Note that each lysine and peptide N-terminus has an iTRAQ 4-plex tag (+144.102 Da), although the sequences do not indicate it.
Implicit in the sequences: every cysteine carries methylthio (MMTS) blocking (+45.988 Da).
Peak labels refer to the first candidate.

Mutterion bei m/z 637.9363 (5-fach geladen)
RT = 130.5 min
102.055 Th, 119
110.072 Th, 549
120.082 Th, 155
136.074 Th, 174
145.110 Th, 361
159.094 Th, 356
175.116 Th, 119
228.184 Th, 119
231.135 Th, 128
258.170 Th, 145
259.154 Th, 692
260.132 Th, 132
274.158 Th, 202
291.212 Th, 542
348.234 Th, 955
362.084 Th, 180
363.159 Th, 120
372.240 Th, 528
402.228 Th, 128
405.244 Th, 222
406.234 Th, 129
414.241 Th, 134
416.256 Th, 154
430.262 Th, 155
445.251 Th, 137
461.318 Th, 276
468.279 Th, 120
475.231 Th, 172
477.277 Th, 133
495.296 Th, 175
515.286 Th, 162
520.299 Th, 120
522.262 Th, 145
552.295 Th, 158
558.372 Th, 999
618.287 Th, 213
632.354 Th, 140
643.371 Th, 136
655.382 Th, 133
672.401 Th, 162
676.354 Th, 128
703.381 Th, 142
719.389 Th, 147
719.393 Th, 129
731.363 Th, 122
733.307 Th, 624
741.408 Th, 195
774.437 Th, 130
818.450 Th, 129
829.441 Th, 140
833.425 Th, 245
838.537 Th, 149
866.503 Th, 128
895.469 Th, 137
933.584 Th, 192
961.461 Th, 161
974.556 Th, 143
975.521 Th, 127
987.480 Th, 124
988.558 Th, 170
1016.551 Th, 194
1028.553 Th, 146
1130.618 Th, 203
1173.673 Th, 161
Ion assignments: 291.212 y1 +K; 348.234 y2 +G; 461.318 y3 +L; 558.372 y4 +P; 405.244 y6^2 +HN; 818.450 y21^3; 259.154 b1 +N; 372.240 b2 +I; 618.287 b4 +PC; 733.307 b5 +D; 655.382 y5-NH3; 362.084 int(PCD); 102.055 immonium E; 110.072 immonium H; 159.094 immonium W; 145.110 tag ion
Candidate sequences:
- NIPCDVEWVDLRAPGHAALEHNPLGK (0.90)
Modified residues: only the fixed ones; Calculated mass: 3184.6154 Da; Precursor mass error: +9.3 ppm; Taxon: Acidithiobacillus ferrooxidans

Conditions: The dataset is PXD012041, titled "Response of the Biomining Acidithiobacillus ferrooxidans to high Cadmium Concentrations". The sample was sourced from Acidithiobacillus ferrooxidans ATCC 53993. Digestion: trypsin. Instrument | TripleTOF 5600.